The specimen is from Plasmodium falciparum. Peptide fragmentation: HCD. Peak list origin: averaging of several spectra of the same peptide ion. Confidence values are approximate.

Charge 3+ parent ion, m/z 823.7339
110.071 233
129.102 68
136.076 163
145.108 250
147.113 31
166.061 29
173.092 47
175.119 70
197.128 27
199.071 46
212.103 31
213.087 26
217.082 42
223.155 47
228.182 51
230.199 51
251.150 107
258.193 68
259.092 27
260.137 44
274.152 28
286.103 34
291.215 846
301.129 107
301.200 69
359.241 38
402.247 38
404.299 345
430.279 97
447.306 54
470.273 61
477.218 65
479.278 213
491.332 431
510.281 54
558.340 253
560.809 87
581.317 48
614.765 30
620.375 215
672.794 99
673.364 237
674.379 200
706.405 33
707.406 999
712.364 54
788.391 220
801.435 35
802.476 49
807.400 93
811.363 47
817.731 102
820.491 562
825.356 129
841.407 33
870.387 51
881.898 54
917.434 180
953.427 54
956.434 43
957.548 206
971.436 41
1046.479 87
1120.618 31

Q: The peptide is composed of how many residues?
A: Peptide length = 19 residues.

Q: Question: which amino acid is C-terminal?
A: Lysine, i.e. K.

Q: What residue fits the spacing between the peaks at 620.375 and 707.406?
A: The difference is 87.031, which corresponds to serine (S), residue mass 87.032.

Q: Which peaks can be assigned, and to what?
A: 291.215 y1, 404.299 y2, 491.332 y3, 620.375 y4, 707.406 y5, 820.491 y6, 957.548 y7, 479.278 y7++, 1120.618 y8, 560.809 y8++, 712.364 y11++, 841.407 y13++, 956.434 y15++, 258.193 b1, 359.241 b2, 430.279 b3, 558.340 b4, 673.364 b5, 788.391 b6, 917.434 b7, 1046.479 b8, 825.356 b13++, 881.898 b14++, 802.476 y6-H2O, 470.273 y7-H2O++, 230.199 a1, 817.731 p-H2O+++, 173.092 internal-TA, 199.071 internal-ES-H2O, 217.082 internal-ES, 223.155 internal-HL-CO, 251.150 internal-HL, 259.092 internal-EE, 301.129 internal-YH, 110.071 immonium H, 136.076 immonium Y, 145.108 intact tag, 674.379 b5 iso1

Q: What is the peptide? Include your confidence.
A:
#1 [iTRAQ4plex]-ITAQDDEESSEYHLSESIK[iTRAQ4plex] (99%)

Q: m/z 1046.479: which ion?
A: m/z: 1046.479 | Ion: b8 | Description: the first 8 residues (ITAQDDEE), charge 1+

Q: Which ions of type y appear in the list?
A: y1, y2, y3, y4, y5, y6, y7, y8, y11, y13 and y15.

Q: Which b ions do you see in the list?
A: b1, b2, b3, b4, b5, b6, b7, b8, b13 and b14.